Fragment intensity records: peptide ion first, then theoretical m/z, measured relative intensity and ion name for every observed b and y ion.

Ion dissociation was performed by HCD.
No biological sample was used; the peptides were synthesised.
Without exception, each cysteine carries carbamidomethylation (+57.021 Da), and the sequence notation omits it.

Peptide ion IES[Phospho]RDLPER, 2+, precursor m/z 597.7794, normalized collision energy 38
175.119 100 y1
243.134 5 b2
304.162 4 y2
393.217 12 y6++
401.214 44 y3
514.298 87 y4
629.325 23 y5

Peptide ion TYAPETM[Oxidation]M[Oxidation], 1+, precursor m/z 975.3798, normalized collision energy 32
166.053 12 y1
265.118 11 b2
313.089 28 y2
336.155 6 b3
414.136 43 y3
640.232 100 y5
711.269 21 y6

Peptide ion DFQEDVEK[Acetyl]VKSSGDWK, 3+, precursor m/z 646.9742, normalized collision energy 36
147.113 38 y1
263.103 28 b2
333.192 100 y2
391.161 7 b3
448.219 2 y3
505.241 10 y4
538.790 19 y9++
592.273 14 y5
603.312 23 y10++
652.846 16 y11++
679.305 55 y6
710.359 19 y12++
774.881 21 y13++
807.400 57 y7
906.468 37 y8
1076.573 21 y9
1205.616 21 y10
1304.684 4 y11

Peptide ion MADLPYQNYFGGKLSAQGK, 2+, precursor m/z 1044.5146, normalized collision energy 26
203.085 4 b2
204.134 9 y2
318.112 51 b3
332.193 8 y3
431.196 14 b4
490.262 14 y5
528.249 2 b5
603.346 11 y6
691.312 4 b6
731.441 2 y7
788.462 6 y8
819.371 5 b7
829.420 100 y15++
845.484 20 y9
885.962 47 y16++
933.413 3 b8
943.476 19 y17++
978.994 1 y18++
992.552 18 y10
1096.477 6 b9
1155.616 9 y11
1243.545 4 b10
1269.659 17 y12
1397.717 6 y13
1560.781 2 y14
1598.767 2 b14
1657.833 13 y15

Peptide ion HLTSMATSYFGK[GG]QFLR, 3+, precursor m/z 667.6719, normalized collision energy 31
175.119 22 y1
251.150 33 b2
288.203 11 y2
321.157 5 b6++
352.198 4 b3
371.681 4 b7++
403.238 8 y5++
431.748 9 y6++
435.271 19 y3
439.230 5 b4
505.283 26 y7++
563.330 29 y4
570.270 17 b5
586.814 7 y8++
630.330 10 y9++
641.308 25 b6
680.854 4 y10++
716.373 2 y11++
719.843 1 b12++
742.355 12 b7
805.468 18 y5
829.387 23 b8
862.489 100 y6
875.933 5 y14++
932.475 2 y15++
992.451 14 b9
1009.558 65 y7
1139.519 3 b10
1172.621 16 y8
1196.541 3 b11
1259.653 12 y9
1360.701 5 y10
1431.738 1 y11

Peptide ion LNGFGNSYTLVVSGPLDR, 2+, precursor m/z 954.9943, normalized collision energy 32
175.119 42 y1
228.134 19 b2
285.156 32 b3
290.146 6 y2
432.224 2 b4
489.246 1 b5
500.283 17 y4
557.304 43 y5
603.289 3 b6
644.336 96 y6
690.321 4 b7
743.405 100 y7
842.473 71 y8
955.557 55 y9
1056.605 97 y10
1067.516 1 b10
1219.668 44 y11
1306.700 37 y12
1420.743 15 y13
1477.765 39 y14
1624.833 4 y15
1681.854 6 y16

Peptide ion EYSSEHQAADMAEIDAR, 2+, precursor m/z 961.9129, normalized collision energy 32
175.119 15 y1
246.156 100 y2
293.113 6 b2
361.183 6 y3
380.145 3 b3
474.267 11 y4
603.310 6 y5
664.307 19 y12++
674.347 5 y6
733.279 19 b6
772.344 4 y14++
805.387 37 y7
815.860 7 y15++
861.337 15 b7
897.392 4 y16++
920.414 17 y8
932.374 10 b8
991.451 26 y9
1003.412 4 b9
1062.488 53 y10
1118.438 8 b10
1190.547 35 y11
1327.606 14 y12
1677.670 4 b15

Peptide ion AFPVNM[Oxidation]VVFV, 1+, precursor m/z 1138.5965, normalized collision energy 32
219.113 22 b2
265.155 9 y2
316.166 21 b3
415.234 9 b4
529.277 100 b5
676.312 52 b6
775.381 51 b7
874.449 25 b8
920.491 30 y8
1021.518 9 b9

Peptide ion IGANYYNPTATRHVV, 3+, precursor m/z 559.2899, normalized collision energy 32
118.086 1 y1
171.113 58 b2
217.155 7 y2
242.150 12 b3
341.703 1 y6++
354.214 5 y3
356.193 6 b4
392.227 3 y7++
440.754 48 y8++
497.775 20 y9++
510.315 6 y4
519.256 7 b5
579.307 16 y10++
611.362 17 y5
660.838 12 y11++
661.828 2 b12++
682.399 33 y6
717.860 9 y12++
730.357 3 b13++
753.378 7 y13++
781.889 29 y14++
783.447 17 y7
796.362 3 b7
880.500 100 y8
994.543 34 y9
1157.606 14 y10
1320.670 2 y11